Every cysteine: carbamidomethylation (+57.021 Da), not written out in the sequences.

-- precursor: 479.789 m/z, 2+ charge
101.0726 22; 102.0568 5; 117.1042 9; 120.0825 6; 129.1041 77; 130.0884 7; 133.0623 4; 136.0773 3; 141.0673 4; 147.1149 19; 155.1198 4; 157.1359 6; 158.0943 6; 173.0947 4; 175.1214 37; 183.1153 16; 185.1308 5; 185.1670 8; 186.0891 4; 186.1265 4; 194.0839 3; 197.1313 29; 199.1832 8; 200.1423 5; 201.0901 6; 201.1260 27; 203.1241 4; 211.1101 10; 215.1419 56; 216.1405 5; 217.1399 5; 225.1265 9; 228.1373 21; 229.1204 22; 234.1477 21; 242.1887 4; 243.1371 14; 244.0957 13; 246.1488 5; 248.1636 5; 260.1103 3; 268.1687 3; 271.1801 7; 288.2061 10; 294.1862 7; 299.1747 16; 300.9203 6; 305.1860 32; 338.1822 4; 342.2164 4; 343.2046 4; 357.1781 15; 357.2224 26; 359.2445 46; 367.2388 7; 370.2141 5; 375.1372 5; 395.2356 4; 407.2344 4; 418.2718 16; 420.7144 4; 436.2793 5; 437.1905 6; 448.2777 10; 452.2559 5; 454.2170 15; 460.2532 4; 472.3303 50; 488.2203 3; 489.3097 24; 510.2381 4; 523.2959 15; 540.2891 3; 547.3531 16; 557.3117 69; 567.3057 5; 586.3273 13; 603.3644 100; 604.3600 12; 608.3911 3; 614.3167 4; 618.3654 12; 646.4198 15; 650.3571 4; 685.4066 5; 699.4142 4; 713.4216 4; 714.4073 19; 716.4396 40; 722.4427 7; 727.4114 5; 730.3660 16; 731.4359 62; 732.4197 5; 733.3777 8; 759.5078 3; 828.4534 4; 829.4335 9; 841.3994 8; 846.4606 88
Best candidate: ELLNALASK
Probability correct: 0.99
Modifications: none
Backbone bonds with an ion: 6 of 8
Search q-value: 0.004
Order not shown by the fragments: E1-L2, L3-N4
Peak labels:
- y_1, 147.1149
- y_2, 234.1477
- y_3, 305.1860
- y_4, 418.2718
- y_5, 489.3097
- y_7, 716.4396
- b_2, 243.1371
- y_1-H2O, 129.1041
- y_1-NH3, 130.0884
- y_4-NH3^2+, 201.1260
- y_6-NH3, 586.3273
- y_7-NH3, 699.4142
- b_2-H2O, 225.1265
- b_4-H2O, 452.2559
- b_5-H2O, 523.2959
- a_1, 102.0568
- a_2, 215.1419
- internal LNA, 299.1747
- internal ALAS, 343.2046
- internal NALA, 370.2141
Looks chimeric with: IDQMIALR, charge 2, m/z 480.28; its peaks: y_1 175.1214, b_2 229.1204, y_2 288.2061, y_3 359.2445, y_4 472.3303, b_4 488.2203, y_6 731.4359, y_7 846.4606

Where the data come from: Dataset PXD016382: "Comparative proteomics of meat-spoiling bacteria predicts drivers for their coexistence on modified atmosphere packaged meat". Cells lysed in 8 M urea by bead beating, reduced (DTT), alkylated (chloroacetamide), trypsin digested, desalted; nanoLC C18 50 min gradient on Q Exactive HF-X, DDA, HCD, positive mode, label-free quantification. Recorded for this sample: material: bacterial cells; medium: meat simulation medium; time: exponential growth phase. The enzyme used for digestion was trypsin. Acquired on Q Exactive HF-X with HCD.